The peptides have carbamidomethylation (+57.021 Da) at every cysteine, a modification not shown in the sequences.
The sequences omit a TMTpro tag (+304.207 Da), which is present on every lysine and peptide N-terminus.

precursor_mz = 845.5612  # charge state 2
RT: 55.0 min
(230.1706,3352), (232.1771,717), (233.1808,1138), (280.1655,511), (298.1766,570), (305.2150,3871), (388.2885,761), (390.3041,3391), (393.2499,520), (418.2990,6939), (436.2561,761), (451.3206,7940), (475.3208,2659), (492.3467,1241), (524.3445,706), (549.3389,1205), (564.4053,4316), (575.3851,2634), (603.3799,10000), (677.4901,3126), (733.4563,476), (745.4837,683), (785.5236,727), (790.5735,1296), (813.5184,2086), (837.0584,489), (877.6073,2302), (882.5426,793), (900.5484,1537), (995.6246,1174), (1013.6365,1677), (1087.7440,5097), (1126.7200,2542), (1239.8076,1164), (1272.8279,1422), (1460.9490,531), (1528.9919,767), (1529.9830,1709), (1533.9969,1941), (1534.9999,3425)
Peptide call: IGQPLSLLLK
Confidence: almost certain
Modified residues: only the fixed ones | Formula: C67[13C]14H142N14[15N]4O19 | Theoretical neutral mass: 1689.1050 Da | Precursor error: +1.7 ppm | Protein match: Malate dehydrogenase, mitochondrial (MDH2, P40926) | Position in protein: 36-45 | Precursor neutral mass: 1689.108 Da | Cleavage: one end was not made by the enzyme | Order not shown by the fragments: P4-L5
Peak labels:
m/z 603.3799: b3
m/z 451.3206: y1
m/z 418.2990: b1
m/z 1087.7440: y7
m/z 564.4053: y2
m/z 305.2150: cleaved tag
m/z 390.3041: a1
m/z 677.4901: y3
m/z 475.3208: b2
m/z 575.3851: a3
m/z 1126.7200: b8
m/z 877.6073: y5
m/z 813.5184: b5
m/z 1013.6365: b7
m/z 900.5484: b6
m/z 1272.8279: y9
m/z 790.5735: y4
m/z 995.6246: b7-H2O
m/z 1239.8076: b9
m/z 882.5426: b6-H2O
m/z 785.5236: a5
m/z 524.3445: PLSLL internal
m/z 298.1766: PLS internal
m/z 280.1655: PLS-H2O internal

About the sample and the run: The sample is from Homo sapiens. The proteins were cleaved with trypsin. Recorded with HCD fragmentation (instrument: Q Exactive HF).